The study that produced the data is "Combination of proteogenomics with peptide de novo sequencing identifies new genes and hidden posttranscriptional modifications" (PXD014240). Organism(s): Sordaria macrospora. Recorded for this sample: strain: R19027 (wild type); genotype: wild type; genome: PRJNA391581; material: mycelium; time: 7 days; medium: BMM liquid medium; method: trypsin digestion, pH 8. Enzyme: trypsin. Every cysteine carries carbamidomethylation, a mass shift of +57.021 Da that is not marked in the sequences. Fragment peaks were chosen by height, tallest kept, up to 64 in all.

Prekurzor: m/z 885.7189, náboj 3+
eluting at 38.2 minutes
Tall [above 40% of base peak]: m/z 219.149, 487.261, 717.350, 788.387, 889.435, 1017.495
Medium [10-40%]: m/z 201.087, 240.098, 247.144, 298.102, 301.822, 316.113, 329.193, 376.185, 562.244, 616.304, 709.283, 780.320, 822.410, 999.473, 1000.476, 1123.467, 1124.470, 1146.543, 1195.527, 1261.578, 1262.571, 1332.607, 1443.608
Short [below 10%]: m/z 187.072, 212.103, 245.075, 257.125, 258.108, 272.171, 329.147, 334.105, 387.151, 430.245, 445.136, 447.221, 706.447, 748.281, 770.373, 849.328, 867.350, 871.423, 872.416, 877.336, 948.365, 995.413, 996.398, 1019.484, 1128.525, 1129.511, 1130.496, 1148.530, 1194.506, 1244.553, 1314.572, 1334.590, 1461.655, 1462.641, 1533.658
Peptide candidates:
#1 FVEADM[Oxidation]ASQQAEADEQTATEGTGPR | 99%
Modified residues: oxidation on M6; Calculated mass: 2654.1402 Da; Error: -2.0 ppm; Share of listed intensity explained: 81%; Cleavages seen: 21 of 24; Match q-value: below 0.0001; Protein's organism: Sordaria macrospora; Measured neutral mass: 2654.135 Da; Residues whose order the peaks leave open: F1-V2, A13-D14, P24-R25
Ions assigned: 272.171 is y2; 329.193 is y3; 430.245 is y4; 487.261 is y5; 616.304 is y6; 717.350 is y7; 788.387 is y8; 889.435 is y9; 1017.495 is y10; 1146.543 is y11; 1332.607 is y13; 1461.655 is y14; 247.144 is b2; 376.185 is b3; 447.221 is b4; 562.244 is b5; 709.283 is b6; 780.320 is b7; 867.350 is b8; 995.413 is b9; 1123.467 is b10; 1194.506 is b11; 770.373 is y8-18; 871.423 is y9-18; 872.416 is y9-17; 999.473 is y10-18; 1000.476 is y10-17; 1128.525 is y11-18; 1129.511 is y11-17; 219.149 is a2; 187.072 is int(AD); 201.087 is int(EA); 240.098 is int(EQ-18); 245.075 is int(DE); 257.125 is int(QQ); 258.108 is int(EQ); 298.102 is int(EAD-18); 316.113 is int(EAD); 329.147 is int(QAE); 334.105 is int(ADM[Oxidation]); 387.151 is int(AEAD); 1124.470 is b10 13C